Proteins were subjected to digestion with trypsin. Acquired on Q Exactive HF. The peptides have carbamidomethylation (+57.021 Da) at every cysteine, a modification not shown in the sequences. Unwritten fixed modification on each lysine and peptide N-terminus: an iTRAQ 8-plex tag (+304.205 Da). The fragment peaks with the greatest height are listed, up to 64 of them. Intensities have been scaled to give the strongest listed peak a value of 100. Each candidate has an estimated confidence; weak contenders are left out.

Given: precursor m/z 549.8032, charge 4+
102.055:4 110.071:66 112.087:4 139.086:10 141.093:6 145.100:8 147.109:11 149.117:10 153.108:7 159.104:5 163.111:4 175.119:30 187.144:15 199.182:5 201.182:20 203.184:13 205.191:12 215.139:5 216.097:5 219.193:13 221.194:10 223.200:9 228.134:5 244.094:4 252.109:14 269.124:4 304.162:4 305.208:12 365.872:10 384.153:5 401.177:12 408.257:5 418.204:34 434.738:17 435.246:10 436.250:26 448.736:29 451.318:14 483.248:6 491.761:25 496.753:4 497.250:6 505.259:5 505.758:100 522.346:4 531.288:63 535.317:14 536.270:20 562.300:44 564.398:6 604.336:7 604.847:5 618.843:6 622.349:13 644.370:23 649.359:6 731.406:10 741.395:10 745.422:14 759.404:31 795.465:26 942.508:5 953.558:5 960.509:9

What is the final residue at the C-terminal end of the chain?
Arginine, written R.

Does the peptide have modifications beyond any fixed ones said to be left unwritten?
No, none.

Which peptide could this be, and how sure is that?
MVSHHNLISGATLINER, 99%

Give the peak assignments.
102.055 imm(E) | 110.071 imm(H) | 112.087 imm(R-NH3) | 175.119 y1+ | 187.144 internal-TL-CO | 215.139 internal-TL | 216.097 internal-SGA | 228.134 internal-NL | 244.094 internal-NE | 252.109 internal-HN | 304.162 y2+ | 401.177 y3-NH3+ | 408.257 a1+ | 418.204 y3+ | 436.250 b1+ | 448.736 b5++ | 496.753 b6-H2O++ | 497.250 b6-NH3++ | 505.758 b6++ | 531.288 y4+ | 535.317 b2+ | 562.300 b7++ | 604.336 b3-H2O+ | 618.843 b8++ | 622.349 b3+ | 644.370 y5+ | 741.395 b4-H2O+ | 745.422 y6+ | 759.404 b4+ | 942.508 y9-H2O+ | 960.509 y9+

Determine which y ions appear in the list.
y1, y2, y3, y4, y5, y6 and y9.

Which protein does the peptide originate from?
Haptoglobin (A0A8C2PHJ0), residues 259 to 275; it is shared, with other genes numbering 7.